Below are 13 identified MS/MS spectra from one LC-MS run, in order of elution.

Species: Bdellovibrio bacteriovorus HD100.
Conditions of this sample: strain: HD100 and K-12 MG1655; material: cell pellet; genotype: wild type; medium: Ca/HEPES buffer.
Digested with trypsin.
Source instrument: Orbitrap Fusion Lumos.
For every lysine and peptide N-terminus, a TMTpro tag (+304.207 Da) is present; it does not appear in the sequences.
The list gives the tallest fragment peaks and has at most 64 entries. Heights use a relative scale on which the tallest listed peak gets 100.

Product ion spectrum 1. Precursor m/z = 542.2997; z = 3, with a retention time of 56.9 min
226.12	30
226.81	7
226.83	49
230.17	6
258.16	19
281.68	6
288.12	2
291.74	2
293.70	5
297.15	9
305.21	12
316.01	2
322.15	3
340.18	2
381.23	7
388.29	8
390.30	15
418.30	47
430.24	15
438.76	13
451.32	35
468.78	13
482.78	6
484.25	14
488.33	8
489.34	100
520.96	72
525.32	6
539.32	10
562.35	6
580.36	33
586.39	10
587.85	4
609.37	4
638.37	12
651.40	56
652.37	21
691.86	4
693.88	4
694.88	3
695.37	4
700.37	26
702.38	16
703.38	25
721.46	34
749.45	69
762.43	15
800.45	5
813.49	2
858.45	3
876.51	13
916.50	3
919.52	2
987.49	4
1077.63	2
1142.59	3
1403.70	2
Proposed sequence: LRENFLPEM[+15.9949]R (85%)
Mods: oxidation on M9 | Calculated monoisotopic mass: 1623.8728 Da | Explained intensity: 26%
Ions assigned: 258.16 is y2-CH4SO; 305.21 is intact tag; 322.15 is y2; 390.30 is a1; 418.30 is b1; 482.78 is b5^2+; 484.25 is y4-CH4SO; 520.96 is precursor-CH4SO^3+; 539.32 is b6^2+; 587.85 is b7^2+; 652.37 is b8^2+; 800.45 is b4-NH3; 858.45 is y7-CH4SO; 987.49 is y8-CH4SO; 1077.63 is b6
Likely co-fragmented peptide: IAPYPQAEK (3+, m/z 542.32): 451.32 is y1; 489.34 is b2; 580.36 is y2; 586.39 is b3; 651.40 is y3; 749.45 is b4; 876.51 is y5

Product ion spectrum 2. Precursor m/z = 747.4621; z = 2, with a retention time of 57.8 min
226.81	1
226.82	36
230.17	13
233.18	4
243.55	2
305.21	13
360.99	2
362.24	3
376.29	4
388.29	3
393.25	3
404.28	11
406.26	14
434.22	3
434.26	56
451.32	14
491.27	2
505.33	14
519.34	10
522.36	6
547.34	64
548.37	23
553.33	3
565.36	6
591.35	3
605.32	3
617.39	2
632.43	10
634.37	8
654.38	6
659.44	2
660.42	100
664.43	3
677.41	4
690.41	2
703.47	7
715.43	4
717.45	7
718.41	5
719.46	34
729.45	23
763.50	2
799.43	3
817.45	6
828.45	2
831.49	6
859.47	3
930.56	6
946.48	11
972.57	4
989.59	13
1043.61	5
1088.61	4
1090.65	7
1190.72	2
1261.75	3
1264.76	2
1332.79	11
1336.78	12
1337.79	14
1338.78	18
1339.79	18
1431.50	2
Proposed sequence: VTPEQLAK (90%)
Mods: only the fixed ones | Calculated monoisotopic mass: 1492.9110 Da | Explained intensity: 15%
Ions assigned: 305.21 is intact tag; 376.29 is a1; 404.28 is b1; 451.32 is y1; 505.33 is b2; 522.36 is y2; 763.50 is y4; 831.49 is a5; 859.47 is b5; 972.57 is b6; 989.59 is y6; 1043.61 is b7; 1090.65 is y7

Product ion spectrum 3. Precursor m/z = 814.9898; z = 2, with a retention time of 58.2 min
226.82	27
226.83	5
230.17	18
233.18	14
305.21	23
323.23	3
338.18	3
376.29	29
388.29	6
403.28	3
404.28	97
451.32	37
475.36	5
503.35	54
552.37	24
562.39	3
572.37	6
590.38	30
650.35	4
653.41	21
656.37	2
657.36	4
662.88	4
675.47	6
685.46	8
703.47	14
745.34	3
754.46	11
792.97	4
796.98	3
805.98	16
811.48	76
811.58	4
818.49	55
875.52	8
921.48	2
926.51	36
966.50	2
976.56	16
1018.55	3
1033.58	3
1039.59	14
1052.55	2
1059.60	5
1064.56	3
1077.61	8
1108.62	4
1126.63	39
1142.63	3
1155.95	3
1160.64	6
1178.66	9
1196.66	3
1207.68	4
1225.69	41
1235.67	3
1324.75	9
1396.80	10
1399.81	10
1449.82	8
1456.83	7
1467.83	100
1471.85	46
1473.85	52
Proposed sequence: VVSIDGTTTK (99%)
Mods: only the fixed ones | Calculated monoisotopic mass: 1627.9642 Da | Explained intensity: 65%
Ions assigned: 305.21 is intact tag; 376.29 is a1; 404.28 is b1; 451.32 is y1; 475.36 is a2; 503.35 is b2; 552.37 is y2; 562.39 is a3; 572.37 is b3-H2O; 590.38 is b3; 653.41 is y3; 675.47 is a4; 685.46 is b4-H2O; 703.47 is b4; 754.46 is y4; 805.98 is precursor-H2O^2+; 811.48 is y5; 818.49 is b5; 875.52 is b6; 926.51 is y6; 976.56 is b7; 1039.59 is y7; 1059.60 is b8-H2O; 1077.61 is b8; 1108.62 is y8-H2O; 1126.63 is y8; 1160.64 is b9-H2O; 1178.66 is b9; 1207.68 is y9-H2O; 1225.69 is y9

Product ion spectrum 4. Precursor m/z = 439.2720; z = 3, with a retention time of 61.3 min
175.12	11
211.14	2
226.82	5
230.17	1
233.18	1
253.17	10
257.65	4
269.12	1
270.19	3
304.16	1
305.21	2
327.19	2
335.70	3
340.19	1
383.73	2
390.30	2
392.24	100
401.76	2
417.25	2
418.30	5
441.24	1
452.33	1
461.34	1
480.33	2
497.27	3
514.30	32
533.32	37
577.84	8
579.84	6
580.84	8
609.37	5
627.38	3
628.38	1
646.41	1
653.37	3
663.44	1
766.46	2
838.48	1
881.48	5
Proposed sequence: IDLRPLER (99%)
Mods: only the fixed ones | Calculated monoisotopic mass: 1314.7944 Da | Explained intensity: 80%
Ions assigned: 175.12 is y1; 211.14 is internal PL; 257.65 is y4^2+; 270.19 is internal LR; 304.16 is y2; 305.21 is intact tag; 327.19 is y5-NH3^2+; 335.70 is y5^2+; 340.19 is internal PLE; 383.73 is y6-NH3^2+; 390.30 is a1; 392.24 is y6^2+; 401.76 is b4^2+; 417.25 is y3; 418.30 is b1; 441.24 is y7-NH3^2+; 480.33 is internal LRPL; 497.27 is y4-NH3; 514.30 is y4; 533.32 is b2; 646.41 is b3; 653.37 is y5-NH3; 766.46 is y6-NH3; 881.48 is y7-NH3

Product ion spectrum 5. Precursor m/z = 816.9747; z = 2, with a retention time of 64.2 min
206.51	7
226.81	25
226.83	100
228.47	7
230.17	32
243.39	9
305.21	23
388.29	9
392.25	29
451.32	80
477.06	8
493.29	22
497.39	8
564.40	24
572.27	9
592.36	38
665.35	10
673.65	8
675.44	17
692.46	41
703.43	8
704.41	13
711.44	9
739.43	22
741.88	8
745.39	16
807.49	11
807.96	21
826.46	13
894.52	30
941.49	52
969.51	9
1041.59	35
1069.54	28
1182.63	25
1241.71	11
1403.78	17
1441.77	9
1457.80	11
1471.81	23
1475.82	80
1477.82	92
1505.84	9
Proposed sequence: STVFSDQLK (99%)
Mods: only the fixed ones | Calculated monoisotopic mass: 1631.9380 Da | Explained intensity: 50%
Ions assigned: 305.21 is intact tag; 392.25 is b1; 451.32 is y1; 493.29 is b2; 564.40 is y2; 592.36 is b3; 675.44 is y3-NH3; 692.46 is y3; 711.44 is a4; 739.43 is b4; 807.49 is y4; 807.96 is precursor-H2O^2+; 826.46 is b5; 894.52 is y5; 941.49 is b6; 1041.59 is y6; 1069.54 is b7; 1182.63 is b8; 1241.71 is y8

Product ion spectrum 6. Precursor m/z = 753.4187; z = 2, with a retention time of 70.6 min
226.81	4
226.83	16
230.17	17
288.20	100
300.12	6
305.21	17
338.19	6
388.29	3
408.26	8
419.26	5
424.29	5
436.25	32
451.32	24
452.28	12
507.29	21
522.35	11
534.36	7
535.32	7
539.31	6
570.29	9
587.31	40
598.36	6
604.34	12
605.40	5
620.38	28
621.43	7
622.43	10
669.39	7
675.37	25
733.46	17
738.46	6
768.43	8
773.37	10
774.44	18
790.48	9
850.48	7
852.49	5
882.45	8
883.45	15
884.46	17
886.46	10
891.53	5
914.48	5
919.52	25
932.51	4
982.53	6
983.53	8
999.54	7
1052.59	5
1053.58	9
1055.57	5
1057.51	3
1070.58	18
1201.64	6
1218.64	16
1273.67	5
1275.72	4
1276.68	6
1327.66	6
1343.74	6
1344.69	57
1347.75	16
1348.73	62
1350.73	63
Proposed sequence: MALIGEPSDLR (99%)
Mods: only the fixed ones | Calculated monoisotopic mass: 1504.8244 Da | Explained intensity: 41%
Ions assigned: 288.20 is y2; 300.12 is internal PSD; 305.21 is intact tag; 408.26 is a1; 436.25 is b1; 507.29 is b2; 570.29 is y5-NH3; 587.31 is y5; 620.38 is b3; 733.46 is b4; 773.37 is y7; 790.48 is b5; 886.46 is y8; 891.53 is a6; 919.52 is b6; 982.53 is y9-NH3; 999.54 is y9; 1070.58 is y10; 1218.64 is b9

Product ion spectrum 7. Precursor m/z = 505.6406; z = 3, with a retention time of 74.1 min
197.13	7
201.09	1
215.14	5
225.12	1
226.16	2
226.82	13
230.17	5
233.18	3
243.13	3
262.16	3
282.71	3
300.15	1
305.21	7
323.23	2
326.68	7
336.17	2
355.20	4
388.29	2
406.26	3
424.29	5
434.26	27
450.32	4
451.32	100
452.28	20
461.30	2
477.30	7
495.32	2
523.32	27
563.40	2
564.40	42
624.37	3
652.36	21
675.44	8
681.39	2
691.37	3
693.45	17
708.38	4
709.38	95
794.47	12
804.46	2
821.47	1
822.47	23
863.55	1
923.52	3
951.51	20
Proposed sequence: FAEGLEIK (99%)
Mods: only the fixed ones | Calculated monoisotopic mass: 1513.9001 Da | Explained intensity: 81%
Ions assigned: 201.09 is internal AE; 215.14 is internal LE-CO; 225.12 is internal LE-H2O; 226.16 is y1^2+; 243.13 is internal LE; 282.71 is y2^2+; 300.15 is internal EGL; 305.21 is intact tag; 424.29 is a1; 451.32 is y1; 452.28 is b1; 495.32 is a2; 523.32 is b2; 564.40 is y2; 624.37 is a3; 652.36 is b3; 675.44 is y3-H2O; 681.39 is a4; 691.37 is b4-H2O; 693.45 is y3; 709.38 is b4; 794.47 is a5; 804.46 is b5-H2O; 822.47 is b5; 863.55 is y5; 923.52 is a6; 951.51 is b6

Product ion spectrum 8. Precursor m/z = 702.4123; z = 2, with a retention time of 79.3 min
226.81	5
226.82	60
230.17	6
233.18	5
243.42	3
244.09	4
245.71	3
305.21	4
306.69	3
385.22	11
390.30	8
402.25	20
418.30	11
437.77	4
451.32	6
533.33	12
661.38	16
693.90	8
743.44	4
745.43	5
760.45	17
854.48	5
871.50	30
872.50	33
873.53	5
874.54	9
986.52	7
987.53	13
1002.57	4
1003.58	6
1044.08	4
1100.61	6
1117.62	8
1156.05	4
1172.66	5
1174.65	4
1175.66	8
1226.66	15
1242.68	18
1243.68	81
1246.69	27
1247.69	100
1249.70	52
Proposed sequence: IDQVLENIR (99%)
Mods: only the fixed ones | Calculated monoisotopic mass: 1402.8105 Da | Explained intensity: 23%
Ions assigned: 305.21 is intact tag; 385.22 is y3-NH3; 390.30 is a1; 402.25 is y3; 418.30 is b1; 533.33 is b2; 661.38 is b3; 693.90 is precursor-NH3^2+; 743.44 is y6; 760.45 is b4; 871.50 is y7; 986.52 is y8; 1002.57 is b6

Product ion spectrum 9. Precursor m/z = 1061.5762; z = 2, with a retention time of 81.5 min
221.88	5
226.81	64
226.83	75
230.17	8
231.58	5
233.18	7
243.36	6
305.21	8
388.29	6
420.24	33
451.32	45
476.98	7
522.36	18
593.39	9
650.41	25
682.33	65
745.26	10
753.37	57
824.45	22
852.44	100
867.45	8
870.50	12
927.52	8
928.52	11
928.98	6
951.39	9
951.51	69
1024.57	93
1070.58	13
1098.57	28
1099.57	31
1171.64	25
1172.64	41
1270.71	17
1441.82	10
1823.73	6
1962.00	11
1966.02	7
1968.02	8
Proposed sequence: DFDAVVFPGGYGAAK (99%)
Mods: only the fixed ones | Calculated monoisotopic mass: 2121.1392 Da | Explained intensity: 69%
Ions assigned: 305.21 is intact tag; 420.24 is b1; 451.32 is y1; 522.36 is y2; 593.39 is y3; 650.41 is y4; 682.33 is b3; 753.37 is b4; 824.45 is a5; 852.44 is b5; 870.50 is y6; 927.52 is y7; 951.51 is b6; 1024.57 is y8; 1070.58 is a7; 1098.57 is b7; 1099.57 is b7 isotope; 1171.64 is y9; 1270.71 is y10

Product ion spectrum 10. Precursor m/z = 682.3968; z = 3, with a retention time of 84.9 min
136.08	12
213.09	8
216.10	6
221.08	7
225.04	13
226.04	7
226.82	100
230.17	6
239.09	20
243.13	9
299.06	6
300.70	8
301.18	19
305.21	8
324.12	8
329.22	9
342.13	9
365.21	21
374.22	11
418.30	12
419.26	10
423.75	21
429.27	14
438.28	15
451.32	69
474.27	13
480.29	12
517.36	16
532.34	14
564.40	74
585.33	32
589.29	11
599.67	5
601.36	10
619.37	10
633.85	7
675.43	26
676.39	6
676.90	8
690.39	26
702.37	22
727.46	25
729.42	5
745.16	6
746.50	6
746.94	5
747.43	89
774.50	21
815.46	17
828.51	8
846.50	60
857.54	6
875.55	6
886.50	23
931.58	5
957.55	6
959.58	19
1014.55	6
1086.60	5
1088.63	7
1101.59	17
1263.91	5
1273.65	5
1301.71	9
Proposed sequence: NLSQVIEETYLK (99%)
Mods: only the fixed ones | Calculated monoisotopic mass: 2044.1702 Da | Explained intensity: 42%
Ions assigned: 136.08 is Y immonium; 216.10 is internal SQ; 243.13 is internal IE; 305.21 is intact tag; 419.26 is b1; 451.32 is y1; 532.34 is b2; 564.40 is y2; 601.36 is b3-H2O; 619.37 is b3; 676.39 is precursor-H2O^3+; 727.46 is y3; 729.42 is b4-H2O; 747.43 is b4; 828.51 is y4; 846.50 is b5; 931.58 is a6; 957.55 is y5; 959.58 is b6; 1086.60 is y6; 1088.63 is b7
Likely co-fragmented peptide: IVTGVTASQALLDEAVR (3+, m/z 683.06): 474.27 is y4; 517.36 is b2; 589.29 is y5; 675.43 is b4; 702.37 is y6; 774.50 is b5; 815.46 is y7; 875.55 is b6; 886.50 is y8; 1014.55 is y9; 1101.59 is y10

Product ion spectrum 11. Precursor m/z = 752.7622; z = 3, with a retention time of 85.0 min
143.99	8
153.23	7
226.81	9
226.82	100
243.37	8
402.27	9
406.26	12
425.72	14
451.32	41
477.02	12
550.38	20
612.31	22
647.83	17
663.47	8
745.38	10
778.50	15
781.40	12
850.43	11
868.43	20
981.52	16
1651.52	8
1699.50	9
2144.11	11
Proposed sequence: TPYDSLNQAALDLVK (99%)
Mods: only the fixed ones | Calculated monoisotopic mass: 2255.2658 Da | Explained intensity: 39%
Ions assigned: 406.26 is b1; 451.32 is y1; 550.38 is y2; 663.47 is y3; 778.50 is y4; 781.40 is b4; 850.43 is b5-H2O; 868.43 is b5; 981.52 is b6

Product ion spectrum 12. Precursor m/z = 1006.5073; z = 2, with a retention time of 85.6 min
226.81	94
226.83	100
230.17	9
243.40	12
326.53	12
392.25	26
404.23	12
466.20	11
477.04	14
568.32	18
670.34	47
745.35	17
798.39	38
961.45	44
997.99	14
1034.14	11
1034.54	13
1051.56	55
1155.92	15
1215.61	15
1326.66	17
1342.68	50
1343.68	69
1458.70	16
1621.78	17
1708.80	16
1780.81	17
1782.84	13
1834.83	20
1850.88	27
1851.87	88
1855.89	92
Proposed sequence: SYDQYPSIGEFFVR (90%)
Mods: only the fixed ones | Calculated monoisotopic mass: 2011.0012 Da | Explained intensity: 38%
Ions assigned: 392.25 is b1; 404.23 is y3-NH3; 568.32 is y4; 670.34 is b3; 798.39 is b4; 961.45 is b5; 997.99 is precursor-NH3^2+; 1034.54 is y9-NH3; 1051.56 is y9; 1342.68 is y11; 1343.68 is y11 isotope

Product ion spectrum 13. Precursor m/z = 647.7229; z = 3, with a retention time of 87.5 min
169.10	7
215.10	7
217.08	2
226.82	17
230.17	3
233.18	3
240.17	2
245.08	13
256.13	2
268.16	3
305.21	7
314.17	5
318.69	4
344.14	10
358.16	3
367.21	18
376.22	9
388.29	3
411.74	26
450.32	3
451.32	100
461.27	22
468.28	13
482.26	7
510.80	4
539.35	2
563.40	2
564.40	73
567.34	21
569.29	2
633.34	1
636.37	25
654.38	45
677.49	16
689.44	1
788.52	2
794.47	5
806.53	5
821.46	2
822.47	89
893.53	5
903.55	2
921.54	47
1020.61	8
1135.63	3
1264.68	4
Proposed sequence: YVSPAVVDELLK (99%)
Mods: only the fixed ones | Calculated monoisotopic mass: 1940.1480 Da | Explained intensity: 81%
Ions assigned: 169.10 is internal PA; 215.10 is internal VD; 217.08 is internal DE-CO; 245.08 is internal DE; 256.13 is internal SPA; 268.16 is internal PAV; 305.21 is intact tag; 314.17 is internal VVD; 344.14 is internal VDE; 358.16 is internal DEL; 451.32 is y1; 468.28 is b1; 482.26 is internal PAVVD; 539.35 is a2; 564.40 is y2; 567.34 is b2; 636.37 is b3-H2O; 654.38 is b3; 677.49 is y3; 788.52 is y4-H2O; 794.47 is a5; 806.53 is y4; 822.47 is b5; 893.53 is a6; 903.55 is y5-H2O; 921.54 is b6; 1020.61 is b7; 1135.63 is b8; 1264.68 is b9